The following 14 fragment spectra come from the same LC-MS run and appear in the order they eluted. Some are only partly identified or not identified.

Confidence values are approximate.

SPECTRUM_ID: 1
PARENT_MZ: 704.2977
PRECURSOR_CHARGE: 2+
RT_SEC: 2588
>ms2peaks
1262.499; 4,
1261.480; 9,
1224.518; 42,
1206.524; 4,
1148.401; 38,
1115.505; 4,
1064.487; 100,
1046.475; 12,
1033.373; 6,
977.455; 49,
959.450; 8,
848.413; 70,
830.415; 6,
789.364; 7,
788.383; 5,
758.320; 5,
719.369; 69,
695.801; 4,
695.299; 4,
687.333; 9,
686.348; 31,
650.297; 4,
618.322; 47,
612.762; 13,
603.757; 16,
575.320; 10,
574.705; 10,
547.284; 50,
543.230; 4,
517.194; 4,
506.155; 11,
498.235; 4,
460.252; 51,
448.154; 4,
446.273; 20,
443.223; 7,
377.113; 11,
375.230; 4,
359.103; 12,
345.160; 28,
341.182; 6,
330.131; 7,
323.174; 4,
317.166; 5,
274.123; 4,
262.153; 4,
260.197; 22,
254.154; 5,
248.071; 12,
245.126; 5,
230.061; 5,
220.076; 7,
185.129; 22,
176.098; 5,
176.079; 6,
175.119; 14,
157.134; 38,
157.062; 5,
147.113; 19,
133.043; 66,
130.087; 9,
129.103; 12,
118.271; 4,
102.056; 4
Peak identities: 133.043 = C(cam) immonium, 1148.401 = b9, 260.197 = y2, 147.113 = y1, 129.103 = y1-H2O, 574.705 = b9^2+, 1261.480 = b10, 130.087 = y1-NH3, 1033.373 = b8, 758.320 = b6, 102.056 = E immonium, 498.235 = b4, 695.801 = parent-H2O^2+ isotope, 375.230 = y3, 695.299 = parent-H2O^2+, 517.194 = b8^2+
Best match: PREDMEC[Carbamidomethyl]DDLK
Conf.: fair

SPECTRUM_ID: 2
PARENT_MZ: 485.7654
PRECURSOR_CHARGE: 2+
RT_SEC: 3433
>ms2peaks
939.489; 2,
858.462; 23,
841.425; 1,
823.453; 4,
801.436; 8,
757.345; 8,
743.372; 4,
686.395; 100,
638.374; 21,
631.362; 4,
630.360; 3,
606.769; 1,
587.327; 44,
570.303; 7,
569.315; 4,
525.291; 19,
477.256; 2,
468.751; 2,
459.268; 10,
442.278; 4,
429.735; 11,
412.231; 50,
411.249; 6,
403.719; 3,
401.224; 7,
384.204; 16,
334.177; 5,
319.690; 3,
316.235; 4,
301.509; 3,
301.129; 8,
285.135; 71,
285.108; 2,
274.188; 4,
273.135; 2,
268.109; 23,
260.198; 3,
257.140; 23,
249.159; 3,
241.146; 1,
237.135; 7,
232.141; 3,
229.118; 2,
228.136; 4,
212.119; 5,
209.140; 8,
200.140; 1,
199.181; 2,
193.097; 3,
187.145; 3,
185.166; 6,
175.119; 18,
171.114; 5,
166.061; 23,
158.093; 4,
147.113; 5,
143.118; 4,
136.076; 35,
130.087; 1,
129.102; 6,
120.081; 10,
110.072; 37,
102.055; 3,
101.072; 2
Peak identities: 686.395 = y6, 285.135 = b2, 412.231 = y7^2+, 587.327 = y5, 110.072 = H immonium, 257.140 = a2, 175.119 = y1, 384.204 = b3, 459.268 = y4, 120.081 = F immonium, 209.140 = int HV-CO, 237.135 = int HV, 570.303 = y5-NH3, 171.114 = int LG, 823.453 = y7, 158.093 = y1-NH3, 143.118 = int LG-CO, 228.136 = int VQ, 232.141 = y2, 403.719 = y7-NH3^2+, 101.072 = Q immonium, 477.256 = parent-NH3^2+, 200.140 = int VQ-CO
Best match: FHVQNLGR
Conf.: firm

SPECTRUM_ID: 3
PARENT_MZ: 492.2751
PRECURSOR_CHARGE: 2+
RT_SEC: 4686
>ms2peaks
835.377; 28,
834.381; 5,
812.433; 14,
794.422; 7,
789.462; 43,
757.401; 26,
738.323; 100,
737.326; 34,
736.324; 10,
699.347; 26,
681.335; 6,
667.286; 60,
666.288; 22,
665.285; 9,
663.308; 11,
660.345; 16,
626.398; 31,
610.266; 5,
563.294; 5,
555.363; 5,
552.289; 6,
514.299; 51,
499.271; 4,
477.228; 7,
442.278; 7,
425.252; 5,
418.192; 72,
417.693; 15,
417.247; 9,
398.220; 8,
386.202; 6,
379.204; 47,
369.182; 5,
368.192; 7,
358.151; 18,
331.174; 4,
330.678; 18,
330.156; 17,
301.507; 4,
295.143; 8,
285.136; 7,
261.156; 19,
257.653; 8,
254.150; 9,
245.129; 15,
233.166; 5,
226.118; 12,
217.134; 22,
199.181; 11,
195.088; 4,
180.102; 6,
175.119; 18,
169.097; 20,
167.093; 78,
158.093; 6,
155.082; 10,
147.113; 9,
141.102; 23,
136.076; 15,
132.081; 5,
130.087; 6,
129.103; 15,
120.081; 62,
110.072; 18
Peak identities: 167.093 = a1, 789.462 = y7, 626.398 = y6, 110.072 = H immonium, 358.151 = b2, 175.119 = y1, 330.156 = a2, 136.076 = Y immonium, 442.278 = y4, 158.093 = y1-NH3, 425.252 = y4-NH3, 555.363 = y5
Best match: H[Carbamidomethyl]YALPLGR
Conf.: tentative
Alternatives: [Carbamidomethyl]-HYALPLGR (speculative); [Carbamidomethyl]-HYAIPLGR (speculative)

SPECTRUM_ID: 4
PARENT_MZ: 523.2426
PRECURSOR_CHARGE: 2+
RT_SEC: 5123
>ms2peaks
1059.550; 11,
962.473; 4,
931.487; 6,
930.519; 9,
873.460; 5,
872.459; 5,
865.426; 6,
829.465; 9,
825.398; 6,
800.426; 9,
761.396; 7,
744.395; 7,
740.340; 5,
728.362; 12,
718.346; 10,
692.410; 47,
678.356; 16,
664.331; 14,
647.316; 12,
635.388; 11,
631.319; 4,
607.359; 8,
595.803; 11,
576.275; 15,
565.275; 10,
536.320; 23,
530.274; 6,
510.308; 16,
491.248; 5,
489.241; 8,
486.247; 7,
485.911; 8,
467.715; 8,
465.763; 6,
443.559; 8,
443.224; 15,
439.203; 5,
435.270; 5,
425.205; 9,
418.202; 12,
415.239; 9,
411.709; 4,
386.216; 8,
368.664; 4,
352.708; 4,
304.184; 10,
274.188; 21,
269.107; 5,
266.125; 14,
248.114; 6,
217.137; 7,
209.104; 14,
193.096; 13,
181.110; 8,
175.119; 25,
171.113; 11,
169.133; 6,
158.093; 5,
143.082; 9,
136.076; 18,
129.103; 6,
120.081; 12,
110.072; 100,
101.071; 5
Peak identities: 175.119 = y1, 136.076 = Y immonium, 678.356 = y5, 193.096 = a2, 120.081 = F immonium, 418.202 = y3, 565.275 = y4, 761.396 = y6-CH4SO, 825.398 = y6, 491.248 = parent-CH4SO^2+, 158.093 = y1-NH3
Best match: GYM[Oxidation]LFNER
Conf.: good

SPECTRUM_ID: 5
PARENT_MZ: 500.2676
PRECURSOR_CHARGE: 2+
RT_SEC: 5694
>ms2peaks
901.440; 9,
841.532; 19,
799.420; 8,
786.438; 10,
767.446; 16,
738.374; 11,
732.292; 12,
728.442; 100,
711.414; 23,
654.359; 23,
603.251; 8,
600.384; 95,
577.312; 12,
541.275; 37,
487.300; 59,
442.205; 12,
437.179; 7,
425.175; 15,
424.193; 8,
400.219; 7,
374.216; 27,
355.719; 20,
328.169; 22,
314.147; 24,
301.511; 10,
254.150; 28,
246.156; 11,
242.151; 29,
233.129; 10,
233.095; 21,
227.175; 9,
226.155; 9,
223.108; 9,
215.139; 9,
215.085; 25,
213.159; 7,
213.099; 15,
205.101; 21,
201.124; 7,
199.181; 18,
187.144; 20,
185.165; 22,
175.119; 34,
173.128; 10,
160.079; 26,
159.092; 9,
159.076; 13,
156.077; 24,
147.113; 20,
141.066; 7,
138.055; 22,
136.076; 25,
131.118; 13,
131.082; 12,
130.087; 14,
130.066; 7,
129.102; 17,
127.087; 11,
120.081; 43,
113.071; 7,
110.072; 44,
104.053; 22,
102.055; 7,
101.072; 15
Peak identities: 110.072 = H immonium, 541.275 = y5, 215.085 = b2-H2O, 314.147 = y3, 156.077 = y1, 654.359 = y6, 104.053 = M immonium, 328.169 = b3-H2O, 233.095 = b2, 205.101 = a2, 767.446 = y7, 213.099 = y2, 425.175 = y4-NH3, 101.072 = Q immonium, 442.205 = y4, 424.193 = y4-H2O
Best match: MTLLVQTGH
Conf.: firm

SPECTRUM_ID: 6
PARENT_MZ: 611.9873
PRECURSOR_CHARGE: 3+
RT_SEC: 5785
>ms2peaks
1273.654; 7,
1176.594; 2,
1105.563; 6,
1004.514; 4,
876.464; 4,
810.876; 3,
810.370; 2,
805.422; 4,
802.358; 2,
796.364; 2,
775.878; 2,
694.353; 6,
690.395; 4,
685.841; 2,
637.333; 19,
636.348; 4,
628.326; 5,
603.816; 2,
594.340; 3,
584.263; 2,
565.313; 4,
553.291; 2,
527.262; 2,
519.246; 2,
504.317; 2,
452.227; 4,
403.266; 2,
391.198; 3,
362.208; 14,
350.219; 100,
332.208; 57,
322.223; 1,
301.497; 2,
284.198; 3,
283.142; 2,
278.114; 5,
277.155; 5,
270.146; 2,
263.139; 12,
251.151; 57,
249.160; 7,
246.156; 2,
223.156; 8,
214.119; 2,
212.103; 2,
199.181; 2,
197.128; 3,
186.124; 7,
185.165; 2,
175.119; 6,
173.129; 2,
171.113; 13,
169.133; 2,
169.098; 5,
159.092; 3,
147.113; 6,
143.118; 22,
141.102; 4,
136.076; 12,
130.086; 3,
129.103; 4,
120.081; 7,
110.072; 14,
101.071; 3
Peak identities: 143.118 = a2, 637.333 = y11^2+, 171.113 = b2, 136.076 = Y immonium, 1273.654 = y11, 1105.563 = y9, 694.353 = y12^2+, 147.113 = y1, 628.326 = y11-H2O^2+, 876.464 = y7, 690.395 = y5, 805.422 = y6, 129.103 = y1-H2O, 1004.514 = y8, 284.198 = b3, 101.071 = Q immonium, 159.092 = W immonium, 391.198 = int IYN, 130.086 = y1-NH3, 1176.594 = y10, 775.878 = y13^2+, 685.841 = y12-NH3^2+, 504.317 = y4, 270.146 = int PAT, 553.291 = y9^2+, 403.266 = y3, 283.142 = int NPA
Best match: AVIYNPATQADWTAK[Carbamidomethyl]K
Conf.: fair

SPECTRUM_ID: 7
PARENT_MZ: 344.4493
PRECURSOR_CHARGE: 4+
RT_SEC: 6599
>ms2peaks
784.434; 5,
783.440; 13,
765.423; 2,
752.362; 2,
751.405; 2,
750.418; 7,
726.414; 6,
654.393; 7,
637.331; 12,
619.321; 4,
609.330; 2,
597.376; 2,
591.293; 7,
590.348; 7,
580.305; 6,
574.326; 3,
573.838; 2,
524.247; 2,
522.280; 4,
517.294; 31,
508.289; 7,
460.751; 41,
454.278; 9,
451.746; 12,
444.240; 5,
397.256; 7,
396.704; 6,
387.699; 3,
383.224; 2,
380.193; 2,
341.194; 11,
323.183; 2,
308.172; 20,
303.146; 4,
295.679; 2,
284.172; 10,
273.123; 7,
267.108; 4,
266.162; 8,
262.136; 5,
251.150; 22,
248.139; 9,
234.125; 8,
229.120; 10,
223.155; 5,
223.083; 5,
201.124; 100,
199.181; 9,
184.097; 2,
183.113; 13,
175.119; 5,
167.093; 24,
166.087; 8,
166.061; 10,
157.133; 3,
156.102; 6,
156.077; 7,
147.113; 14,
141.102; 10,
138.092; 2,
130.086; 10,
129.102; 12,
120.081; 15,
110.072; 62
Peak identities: 201.124 = a2, 110.072 = H immonium, 460.751 = y7^2+, 517.294 = y8^2+, 251.150 = int IH, 308.172 = int LH[Carbamidomethyl], 147.113 = y1, 783.440 = y6, 451.746 = y7-H2O^2+, 129.102 = y1-H2O, 341.194 = y2, 229.120 = b2, 130.086 = y1-NH3, 454.278 = y3, 508.289 = y8-H2O^2+, 654.393 = y5, 223.155 = int IH-CO, 267.108 = int HE, 380.193 = int IHE, 765.423 = y6-H2O, 323.183 = y2-H2O, 573.838 = y9^2+
Best match: LDLIHESILH[Carbamidomethyl]K
Conf.: fair
Alternatives: LDLIHE[Carbamidomethyl]SILHK (speculative)
Same sequence; the site is what is uncertain.

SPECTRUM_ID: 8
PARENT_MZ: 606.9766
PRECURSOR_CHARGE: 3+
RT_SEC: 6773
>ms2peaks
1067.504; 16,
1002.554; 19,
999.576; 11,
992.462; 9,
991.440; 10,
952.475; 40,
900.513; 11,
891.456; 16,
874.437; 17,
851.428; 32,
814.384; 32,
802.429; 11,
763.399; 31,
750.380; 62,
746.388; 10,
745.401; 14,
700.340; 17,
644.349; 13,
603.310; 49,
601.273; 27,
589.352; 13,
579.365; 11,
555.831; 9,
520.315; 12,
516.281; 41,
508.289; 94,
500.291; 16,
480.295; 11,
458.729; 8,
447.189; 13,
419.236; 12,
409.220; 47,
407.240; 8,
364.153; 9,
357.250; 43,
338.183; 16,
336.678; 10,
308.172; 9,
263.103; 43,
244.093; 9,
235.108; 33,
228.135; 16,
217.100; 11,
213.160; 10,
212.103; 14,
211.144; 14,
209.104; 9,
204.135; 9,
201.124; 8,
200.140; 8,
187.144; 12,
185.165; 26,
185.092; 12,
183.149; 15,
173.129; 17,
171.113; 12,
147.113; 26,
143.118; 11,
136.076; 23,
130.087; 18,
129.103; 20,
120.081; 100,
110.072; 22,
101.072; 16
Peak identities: 120.081 = F immonium, 357.250 = y3, 814.384 = b8, 763.399 = y6, 601.273 = b6, 147.113 = y1, 136.076 = Y immonium, 110.072 = H immonium, 129.103 = y1-H2O, 130.087 = y1-NH3, 700.340 = b7, 874.437 = y7-NH3, 891.456 = y7, 101.072 = Q immonium, 520.315 = y4
Best match: GTHSAFVNIQNEYPLK at M+1
Conf.: firm

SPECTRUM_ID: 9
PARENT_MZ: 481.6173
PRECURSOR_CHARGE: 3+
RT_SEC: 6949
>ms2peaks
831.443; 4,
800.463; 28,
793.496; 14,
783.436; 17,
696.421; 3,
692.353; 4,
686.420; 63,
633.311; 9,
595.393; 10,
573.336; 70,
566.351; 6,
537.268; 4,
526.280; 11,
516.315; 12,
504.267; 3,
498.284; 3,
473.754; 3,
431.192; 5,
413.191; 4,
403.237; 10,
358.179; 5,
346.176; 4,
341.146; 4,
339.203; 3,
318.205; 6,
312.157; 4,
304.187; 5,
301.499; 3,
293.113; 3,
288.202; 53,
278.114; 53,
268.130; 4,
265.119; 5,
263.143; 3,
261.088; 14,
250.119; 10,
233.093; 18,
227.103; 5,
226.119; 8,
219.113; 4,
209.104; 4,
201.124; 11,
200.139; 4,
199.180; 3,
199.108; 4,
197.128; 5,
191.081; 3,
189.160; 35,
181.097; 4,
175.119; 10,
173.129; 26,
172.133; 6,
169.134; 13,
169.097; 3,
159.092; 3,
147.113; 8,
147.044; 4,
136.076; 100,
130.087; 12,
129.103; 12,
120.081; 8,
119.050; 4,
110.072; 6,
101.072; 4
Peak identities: 793.496 = y7, 169.134 = a2, 130.087 = y1-NH3, 129.103 = y1-H2O, 147.113 = y1, 110.072 = H immonium, 566.351 = y10^2+, 197.128 = b2, 101.072 = Q immonium, 312.157 = b3, 537.268 = b5
Best match: PVDPQIPHLVTVK
Conf.: tentative

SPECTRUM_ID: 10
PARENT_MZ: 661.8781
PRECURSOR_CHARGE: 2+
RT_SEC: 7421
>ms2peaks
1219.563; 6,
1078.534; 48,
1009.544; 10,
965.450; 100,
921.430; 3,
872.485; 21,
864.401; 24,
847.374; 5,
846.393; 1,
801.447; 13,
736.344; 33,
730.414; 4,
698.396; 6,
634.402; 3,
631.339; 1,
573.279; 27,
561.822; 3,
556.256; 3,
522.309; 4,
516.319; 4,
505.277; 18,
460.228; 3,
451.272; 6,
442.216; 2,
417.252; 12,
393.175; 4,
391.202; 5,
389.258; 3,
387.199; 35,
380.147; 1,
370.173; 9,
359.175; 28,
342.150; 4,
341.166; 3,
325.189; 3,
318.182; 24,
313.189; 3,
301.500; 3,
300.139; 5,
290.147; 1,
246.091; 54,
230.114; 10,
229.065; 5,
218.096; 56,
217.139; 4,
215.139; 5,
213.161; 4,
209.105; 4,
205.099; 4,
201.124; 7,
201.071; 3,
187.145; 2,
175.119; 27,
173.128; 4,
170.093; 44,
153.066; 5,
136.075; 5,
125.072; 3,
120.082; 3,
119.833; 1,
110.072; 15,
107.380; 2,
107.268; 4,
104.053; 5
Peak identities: 175.119 = y1, 872.485 = y8, 505.277 = y9^2+, 110.072 = H immonium, 801.447 = y7, 1009.544 = y9, 201.124 = b2, 451.272 = b4, 173.128 = a2, 522.309 = b5, 516.319 = y4, 730.414 = y6, 561.822 = y10^2+, 631.339 = y5
Best match: SLIHAAVDEVLR
Conf.: firm

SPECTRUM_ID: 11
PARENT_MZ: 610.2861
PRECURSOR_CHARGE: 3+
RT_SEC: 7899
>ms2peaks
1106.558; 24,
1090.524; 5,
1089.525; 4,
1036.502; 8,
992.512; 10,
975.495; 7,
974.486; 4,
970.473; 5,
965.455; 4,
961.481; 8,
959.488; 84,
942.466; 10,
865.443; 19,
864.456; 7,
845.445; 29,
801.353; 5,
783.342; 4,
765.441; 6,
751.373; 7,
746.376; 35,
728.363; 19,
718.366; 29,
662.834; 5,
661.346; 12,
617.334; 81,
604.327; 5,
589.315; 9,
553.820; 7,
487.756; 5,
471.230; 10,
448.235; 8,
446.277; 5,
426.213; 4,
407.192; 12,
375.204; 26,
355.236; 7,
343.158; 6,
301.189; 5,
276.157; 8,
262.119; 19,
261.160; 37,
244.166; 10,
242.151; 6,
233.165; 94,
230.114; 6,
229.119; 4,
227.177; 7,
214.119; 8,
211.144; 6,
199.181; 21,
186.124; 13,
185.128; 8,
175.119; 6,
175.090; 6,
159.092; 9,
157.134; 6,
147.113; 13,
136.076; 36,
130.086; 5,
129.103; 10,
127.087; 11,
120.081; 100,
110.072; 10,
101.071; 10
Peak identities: 120.081 = F immonium, 136.076 = Y immonium, 718.366 = y7, 262.119 = int FGG, 865.443 = y8, 661.346 = y6, 101.071 = a1, 159.092 = W immonium, 214.119 = int GGV, 448.235 = y3, 175.119 = y1, 801.353 = b7, 604.327 = y5, 783.342 = b7-H2O
Best match: QAWTEQGYFGGGVLC[Carbamidomethyl]R
Conf.: good

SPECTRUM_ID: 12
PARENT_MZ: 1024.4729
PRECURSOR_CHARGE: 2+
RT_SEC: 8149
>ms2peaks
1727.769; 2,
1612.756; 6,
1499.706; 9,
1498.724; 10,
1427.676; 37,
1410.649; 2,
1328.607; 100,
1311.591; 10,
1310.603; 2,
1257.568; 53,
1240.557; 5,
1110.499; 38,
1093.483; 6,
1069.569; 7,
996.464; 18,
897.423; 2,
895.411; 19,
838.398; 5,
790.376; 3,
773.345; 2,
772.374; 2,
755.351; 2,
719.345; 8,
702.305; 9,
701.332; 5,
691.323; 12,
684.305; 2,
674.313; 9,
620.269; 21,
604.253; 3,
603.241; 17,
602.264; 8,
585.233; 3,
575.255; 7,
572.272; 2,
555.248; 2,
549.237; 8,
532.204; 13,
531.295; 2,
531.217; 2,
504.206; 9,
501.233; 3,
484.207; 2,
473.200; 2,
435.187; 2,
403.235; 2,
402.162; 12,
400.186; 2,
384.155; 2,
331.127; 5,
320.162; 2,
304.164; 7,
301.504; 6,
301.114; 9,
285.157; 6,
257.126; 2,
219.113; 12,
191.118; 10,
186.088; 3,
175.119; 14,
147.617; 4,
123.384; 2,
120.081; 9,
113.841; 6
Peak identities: 1328.607 = y11, 1257.568 = y10, 1110.499 = y9, 1427.676 = y12, 620.269 = b6, 895.411 = y7, 996.464 = y8, 603.241 = b6-NH3, 175.119 = y1, 532.204 = b5-NH3, 402.162 = int TDNA, 691.323 = y5, 219.113 = b2, 1498.724 = y13, 191.118 = a2, 1311.591 = y11-NH3, 702.305 = b7-NH3, 120.081 = F immonium, 301.114 = int DNA, 602.264 = b6-H2O, 719.345 = b7, 549.237 = b5, 304.164 = y2, 285.157 = int NAV, 1093.483 = y9-NH3, 1612.756 = y14, 331.127 = int TDN, 838.398 = y6, 701.332 = b7-H2O, 1240.557 = y10-NH3, 790.376 = b8, 186.088 = int NA, 1410.649 = y12-NH3, 773.345 = b8-NH3, 1310.603 = y11-H2O, 531.217 = b5-H2O, 403.235 = y3, 435.187 = b4, 531.295 = y4, 1727.769 = y15, 772.374 = b8-H2O, 320.162 = b3, 400.186 = int DNAV
Best match: AFTDNAVAFNTGFC[Carbamidomethyl]QVER at M+1
Conf.: firm

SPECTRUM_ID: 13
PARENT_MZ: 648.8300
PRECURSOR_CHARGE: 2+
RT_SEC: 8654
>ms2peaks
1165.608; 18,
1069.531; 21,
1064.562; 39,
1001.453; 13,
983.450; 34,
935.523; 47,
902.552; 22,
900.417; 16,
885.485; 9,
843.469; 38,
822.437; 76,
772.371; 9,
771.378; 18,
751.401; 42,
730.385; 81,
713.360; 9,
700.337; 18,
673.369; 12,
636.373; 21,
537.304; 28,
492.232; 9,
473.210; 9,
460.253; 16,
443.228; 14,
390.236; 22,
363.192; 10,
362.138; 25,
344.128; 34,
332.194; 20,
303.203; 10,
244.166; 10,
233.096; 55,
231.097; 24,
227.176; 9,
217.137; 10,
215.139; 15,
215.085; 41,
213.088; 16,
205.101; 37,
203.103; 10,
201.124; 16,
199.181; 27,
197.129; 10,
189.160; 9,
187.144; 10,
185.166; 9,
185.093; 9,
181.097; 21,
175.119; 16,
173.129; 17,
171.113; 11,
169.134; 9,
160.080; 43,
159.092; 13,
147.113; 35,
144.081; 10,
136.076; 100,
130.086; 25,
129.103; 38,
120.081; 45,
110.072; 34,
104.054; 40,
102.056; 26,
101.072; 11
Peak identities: 822.437 = y8, 233.096 = b2, 935.523 = y9, 120.081 = F immonium, 751.401 = y7, 215.085 = b2-H2O, 104.054 = M immonium, 1064.562 = y10, 129.103 = y1-H2O, 205.101 = a2, 147.113 = y1, 344.128 = b3-H2O, 537.304 = y5, 102.056 = E immonium, 362.138 = b3, 130.086 = y1-NH3, 231.097 = int TE, 390.236 = y4, 636.373 = y6, 1165.608 = y11, 213.088 = int TE-H2O, 303.203 = y3, 203.103 = int TE-CO
Best match: MTELADVFSGVK
Conf.: firm

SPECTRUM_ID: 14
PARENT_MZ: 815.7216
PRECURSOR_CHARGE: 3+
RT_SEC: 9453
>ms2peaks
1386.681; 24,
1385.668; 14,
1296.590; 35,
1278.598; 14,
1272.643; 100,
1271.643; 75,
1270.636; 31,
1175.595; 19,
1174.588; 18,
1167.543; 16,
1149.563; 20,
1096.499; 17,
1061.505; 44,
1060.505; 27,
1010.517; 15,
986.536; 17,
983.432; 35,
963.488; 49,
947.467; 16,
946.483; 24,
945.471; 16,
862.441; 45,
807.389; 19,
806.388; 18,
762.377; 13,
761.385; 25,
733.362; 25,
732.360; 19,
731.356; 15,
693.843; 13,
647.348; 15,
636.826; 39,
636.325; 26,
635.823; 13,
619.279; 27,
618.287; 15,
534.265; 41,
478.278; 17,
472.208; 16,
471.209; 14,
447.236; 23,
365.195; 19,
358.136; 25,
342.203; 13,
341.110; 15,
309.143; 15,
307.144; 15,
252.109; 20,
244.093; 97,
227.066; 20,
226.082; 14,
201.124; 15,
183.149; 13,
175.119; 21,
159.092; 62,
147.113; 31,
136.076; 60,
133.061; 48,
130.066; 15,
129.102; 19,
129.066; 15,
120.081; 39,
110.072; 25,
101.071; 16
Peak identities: nothing assigned
Best match: unassigned

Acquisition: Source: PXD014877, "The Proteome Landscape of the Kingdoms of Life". Enzyme used for proteolysis: trypsin. The fragmentation method was HCD, and the measurements were made on Q Exactive.